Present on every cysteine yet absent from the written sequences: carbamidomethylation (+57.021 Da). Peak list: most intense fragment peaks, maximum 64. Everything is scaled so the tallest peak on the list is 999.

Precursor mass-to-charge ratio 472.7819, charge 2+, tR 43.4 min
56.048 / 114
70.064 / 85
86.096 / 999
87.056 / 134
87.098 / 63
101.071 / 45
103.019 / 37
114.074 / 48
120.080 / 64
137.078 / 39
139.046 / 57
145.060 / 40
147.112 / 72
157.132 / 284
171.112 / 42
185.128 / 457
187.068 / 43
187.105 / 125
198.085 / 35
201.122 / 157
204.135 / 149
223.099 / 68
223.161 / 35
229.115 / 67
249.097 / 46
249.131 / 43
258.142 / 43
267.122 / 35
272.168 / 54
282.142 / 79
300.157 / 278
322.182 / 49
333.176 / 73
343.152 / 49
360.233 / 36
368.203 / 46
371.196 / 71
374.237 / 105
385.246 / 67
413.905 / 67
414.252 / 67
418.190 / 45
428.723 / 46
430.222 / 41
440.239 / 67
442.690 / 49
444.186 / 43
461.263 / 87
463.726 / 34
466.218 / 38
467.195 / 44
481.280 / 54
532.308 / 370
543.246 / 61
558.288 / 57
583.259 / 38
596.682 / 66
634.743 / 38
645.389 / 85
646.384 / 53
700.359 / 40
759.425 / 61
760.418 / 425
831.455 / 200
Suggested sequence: LADIASGIGK 0.90
PTMs: none | Calculated mass: 943.5338 Da | Explained intensity: 60% | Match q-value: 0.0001 | Source protein: Pyridoxal 5'-phosphate synthase subunit PdxS (snz1, I3R722) | Residues: 272-281 | Organism: Haloferax mediterranei | Neutral mass: 943.549 Da | Residues whose order the peaks leave open: G7-I8
Fragment assignments:
147.112 y1
204.135 y2
374.237 y4
461.263 y5
532.308 y6
645.389 y7
760.418 y8
831.455 y9
185.128 b2
300.157 b3
187.105 y2-NH3
258.142 y6-NH3^2+
282.142 b3-H2O
157.132 a2
145.060 int. SG
171.112 int. GI
86.096 Imm-L/I
87.098 Imm-L/I iso1

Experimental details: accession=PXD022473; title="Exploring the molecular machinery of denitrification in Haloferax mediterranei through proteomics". Sample organism: Haloferax mediterranei ATCC 33500. Membrane pellet solubilised with Triton X-100, enriched by DEAE-Sepharose then Q-Sepharose; TCA precipitation, reduction, alkylation, trypsin in-solution digestion, C18 desalting; Agilent 1290 LC with AdvanceBio peptide mapping column, 6550 QTOF, positive ESI, Auto MS/MS top 20. Conditions of this sample: strain: R-4 (ATCC 33500); material: membrane fraction (detergent micelles); genotype: wild type; treatment: anaerobic with 50 mM nitrate (denitrifying); time: 6 days anaerobic incubation; medium: 20% salt water with 0.5% yeast extract; extract: Triton X-100 solubilised membrane proteins; method: reversed-phase peptide LC, positive ESI QTOF, Auto MS/MS. Digested with trypsin. The experiment used CID for fragmentation.